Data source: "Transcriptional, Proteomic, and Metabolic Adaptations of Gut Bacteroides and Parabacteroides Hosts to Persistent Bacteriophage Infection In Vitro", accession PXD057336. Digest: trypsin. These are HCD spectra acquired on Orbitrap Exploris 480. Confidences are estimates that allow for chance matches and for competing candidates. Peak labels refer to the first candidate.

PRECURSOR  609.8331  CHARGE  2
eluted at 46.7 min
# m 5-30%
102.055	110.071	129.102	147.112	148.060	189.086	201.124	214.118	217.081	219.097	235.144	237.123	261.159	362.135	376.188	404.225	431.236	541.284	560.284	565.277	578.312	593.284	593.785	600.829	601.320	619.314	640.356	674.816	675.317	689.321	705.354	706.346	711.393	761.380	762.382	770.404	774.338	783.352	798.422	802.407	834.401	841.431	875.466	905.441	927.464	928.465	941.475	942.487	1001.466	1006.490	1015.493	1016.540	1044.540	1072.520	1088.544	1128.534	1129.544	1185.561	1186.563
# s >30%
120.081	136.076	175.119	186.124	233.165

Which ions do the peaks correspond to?
175.119 y_1+ +R, 431.236 y_4+ +NAA, 560.284 y_5+ +E, 689.321 y_6+ +E, 802.407 y_7+ +L, 261.159 b_2+ +IF, 1044.540 b_9+, 941.475 y_8-NH3+, 1088.544 y_9-NH3+, 233.165 a_2+, 600.829 precursor-H2O++, 601.320 precursor-NH3++, 102.055 E immonium, 120.081 F immonium

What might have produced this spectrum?
IFRLEENAAR
Posterior probability: 99%
Probably mixed in: FIDTYGGGSESAVHTQR, charge 3, m/z 608.95; its peaks: 376.188 b_3+, 404.225 y_3+, 541.284 y_4+, 640.356 y_5+, 711.393 y_6+, 798.422 y_7+, 927.464 y_8+, 1128.534 y_11+, 1185.561 y_12+